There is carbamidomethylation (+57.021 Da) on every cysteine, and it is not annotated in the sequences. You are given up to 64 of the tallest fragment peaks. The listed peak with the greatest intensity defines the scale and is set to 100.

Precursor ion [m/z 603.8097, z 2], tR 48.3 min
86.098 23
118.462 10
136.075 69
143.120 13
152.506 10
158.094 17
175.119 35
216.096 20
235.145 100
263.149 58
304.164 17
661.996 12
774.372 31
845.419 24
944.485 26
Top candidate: YVVAGDGQIRE (strong, 90%)
PTMs: none
Elemental formula: C52H83N15O18
Precursor mass error: +0.7 ppm
Matched intensity: 62%
Backbone bonds with an ion: 4 of 10
Organism: Streptococcus pneumoniae
Stretches of unproven order: Y1-V2, G5-I9, R10-E11
Annotated peaks:
mz,ion
304.16,y_2
774.37,y_7
845.42,y_8
944.49,y_9
235.15,a_2
86.10,immonium L/I
136.08,immonium Y

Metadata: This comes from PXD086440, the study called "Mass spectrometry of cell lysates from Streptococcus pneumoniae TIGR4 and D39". Organisms in this study: Streptococcus pneumoniae TIGR4 and Streptococcus pneumoniae D39. Experimental condition: strain: D39; genotype: wild type; material: cell lysate; extract: size-exclusion fractions 4-5, >10 kDa, SDS-PAGE band. Peptides were generated by digestion with trypsin. Instrument: Q Exactive HF.